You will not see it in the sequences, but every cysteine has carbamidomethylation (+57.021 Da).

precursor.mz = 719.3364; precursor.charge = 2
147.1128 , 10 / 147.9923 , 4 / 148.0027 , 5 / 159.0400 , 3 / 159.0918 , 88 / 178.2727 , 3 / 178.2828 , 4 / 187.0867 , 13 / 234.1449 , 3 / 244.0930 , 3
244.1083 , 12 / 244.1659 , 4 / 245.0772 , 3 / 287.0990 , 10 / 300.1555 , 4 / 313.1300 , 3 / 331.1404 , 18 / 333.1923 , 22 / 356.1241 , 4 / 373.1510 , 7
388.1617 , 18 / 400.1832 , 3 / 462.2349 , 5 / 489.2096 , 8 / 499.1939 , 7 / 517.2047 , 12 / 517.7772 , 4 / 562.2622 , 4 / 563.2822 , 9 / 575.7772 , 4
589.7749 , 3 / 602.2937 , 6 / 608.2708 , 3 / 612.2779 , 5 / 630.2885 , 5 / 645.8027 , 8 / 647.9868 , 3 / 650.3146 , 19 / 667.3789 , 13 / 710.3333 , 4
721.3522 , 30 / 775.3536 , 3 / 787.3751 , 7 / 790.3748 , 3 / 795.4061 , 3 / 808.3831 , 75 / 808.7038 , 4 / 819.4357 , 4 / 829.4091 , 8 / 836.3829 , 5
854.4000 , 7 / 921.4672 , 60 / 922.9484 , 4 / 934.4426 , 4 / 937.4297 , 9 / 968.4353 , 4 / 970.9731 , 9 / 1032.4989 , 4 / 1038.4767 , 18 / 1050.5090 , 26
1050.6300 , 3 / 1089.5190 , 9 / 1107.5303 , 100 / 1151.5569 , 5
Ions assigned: 147.1128 is y1+, 159.0918 is imm(W), 244.1083 is GW internal, 300.1555 is GEL internal, 313.1300 is b3-H2O+, 331.1404 is b3+, 333.1923 is y2+, 373.1510 is WGE internal, 388.1617 is b4+, 462.2349 is y3+, 489.2096 is a5+, 499.1939 is b5-H2O+, 517.2047 is b5+, 563.2822 is y4+, 602.2937 is a6+, 612.2779 is b6-H2O+, 630.2885 is b6+, 650.3146 is y5+, 710.3333 is p-H2O++, 721.3522 is y6+, 790.3748 is y7-H2O+, 808.3831 is y7+, 921.4672 is y8+, 1032.4989 is y9-H2O+, 1050.5090 is y9+, 1089.5190 is y10-H2O+, 1107.5303 is y10+
Best hit: SGWGELSASTEWK (secure, 99%)
Chemical formula: C64H92N16O22
Error: +0.7 ppm
Share of listed intensity explained: 74%
Bonds covered: 10 of 12
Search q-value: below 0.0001
Order not shown by the fragments: S1-W3

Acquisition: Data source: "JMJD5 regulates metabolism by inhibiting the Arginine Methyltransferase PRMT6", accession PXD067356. Organisms in this study: Homo sapiens and Mus musculus. Proteins were subjected to digestion with trypsin. Instrument: Orbitrap Fusion Lumos, HCD.